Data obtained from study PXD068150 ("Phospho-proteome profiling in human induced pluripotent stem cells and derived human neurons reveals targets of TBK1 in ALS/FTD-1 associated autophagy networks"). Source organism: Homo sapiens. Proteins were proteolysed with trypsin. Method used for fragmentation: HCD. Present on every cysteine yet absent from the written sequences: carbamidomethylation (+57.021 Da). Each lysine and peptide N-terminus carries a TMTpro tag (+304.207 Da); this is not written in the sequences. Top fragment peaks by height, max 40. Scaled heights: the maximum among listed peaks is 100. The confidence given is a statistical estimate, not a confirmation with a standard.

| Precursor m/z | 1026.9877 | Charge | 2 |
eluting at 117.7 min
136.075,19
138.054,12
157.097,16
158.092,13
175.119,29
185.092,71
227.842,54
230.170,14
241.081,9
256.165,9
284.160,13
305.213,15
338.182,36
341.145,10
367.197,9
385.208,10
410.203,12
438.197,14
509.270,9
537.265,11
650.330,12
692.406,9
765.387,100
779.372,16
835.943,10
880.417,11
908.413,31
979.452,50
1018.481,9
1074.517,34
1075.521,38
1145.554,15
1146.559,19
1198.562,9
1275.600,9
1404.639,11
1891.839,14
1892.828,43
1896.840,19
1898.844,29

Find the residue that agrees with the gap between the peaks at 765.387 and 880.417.
The gap equals 115.030 and corresponds to aspartate (D), which has a residue mass of 115.027.

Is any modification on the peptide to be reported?
No modifications to list.

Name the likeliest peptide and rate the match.
SEEEEAPPDGAVAEYR
Conf.: 99%

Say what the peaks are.
765.39 [y7], 979.45 [b6], 1075.52 [y10 isotope], 338.18 [y2], 1074.52 [y10], 908.41 [b5], 175.12 [y1], 1146.56 [y11 isotope], 136.08 [imm. Y], 779.37 [b4], 1145.55 [y11], 305.21 [whole tag], 438.20 [internal PPDGA], 158.09 [y1-NH3], 650.33 [b3], 537.27 [internal PPDGAV], 880.42 [y8], 341.15 [internal PDGA], 1018.48 [precursor-NH3 2+]

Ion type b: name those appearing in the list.
b3, b4, b5 and b6.

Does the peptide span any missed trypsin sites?
It has none.

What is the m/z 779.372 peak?
m/z 779.372 is identified as b4, representing the first 4 residues (SEEE), charge 1+.

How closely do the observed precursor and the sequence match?
We calculate m/z 1026.9877, so the error is 0.0 ppm.